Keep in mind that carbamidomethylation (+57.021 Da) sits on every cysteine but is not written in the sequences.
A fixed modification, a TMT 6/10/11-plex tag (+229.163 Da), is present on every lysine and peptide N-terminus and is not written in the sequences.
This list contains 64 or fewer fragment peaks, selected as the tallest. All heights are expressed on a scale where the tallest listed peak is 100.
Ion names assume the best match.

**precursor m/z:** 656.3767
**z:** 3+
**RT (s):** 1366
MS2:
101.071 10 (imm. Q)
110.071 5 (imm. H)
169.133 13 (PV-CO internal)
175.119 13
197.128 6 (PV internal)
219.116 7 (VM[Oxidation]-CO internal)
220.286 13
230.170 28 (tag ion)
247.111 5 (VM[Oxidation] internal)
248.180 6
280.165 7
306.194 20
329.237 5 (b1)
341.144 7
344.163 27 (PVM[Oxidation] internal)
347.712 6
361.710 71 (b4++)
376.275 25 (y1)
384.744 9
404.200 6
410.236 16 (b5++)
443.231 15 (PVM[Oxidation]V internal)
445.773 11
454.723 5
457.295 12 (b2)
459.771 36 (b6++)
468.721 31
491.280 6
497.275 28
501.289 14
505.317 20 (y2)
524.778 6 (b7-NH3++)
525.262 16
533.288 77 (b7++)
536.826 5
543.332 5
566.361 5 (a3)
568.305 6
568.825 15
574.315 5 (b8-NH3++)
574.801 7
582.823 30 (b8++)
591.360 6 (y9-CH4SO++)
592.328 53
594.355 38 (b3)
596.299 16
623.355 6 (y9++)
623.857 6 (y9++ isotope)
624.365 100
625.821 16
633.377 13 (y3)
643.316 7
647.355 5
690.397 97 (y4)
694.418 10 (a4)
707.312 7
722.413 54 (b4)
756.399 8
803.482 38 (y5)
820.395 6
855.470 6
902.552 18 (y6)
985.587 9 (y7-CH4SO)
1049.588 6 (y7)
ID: VQHQPVM[Oxidation]VIGQEK
P(correct): 0.99
Modified residues: oxidation on M7
Mass error: +0.4 ppm
Explained intensity: 61%
Bond coverage: 12 of 12
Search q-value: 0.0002
Taxon: Oceanidesulfovibrio marinus
Precursor neutral mass: 1966.108 Da

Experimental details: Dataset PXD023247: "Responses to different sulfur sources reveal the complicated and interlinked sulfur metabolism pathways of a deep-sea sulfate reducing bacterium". Species of origin: Oceanidesulfovibrio marinus. The sample: run type: fraction series; strain: CS1; material: cells. The protease used was trypsin. Precursors were fragmented using HCD; instrument: Q Exactive Plus.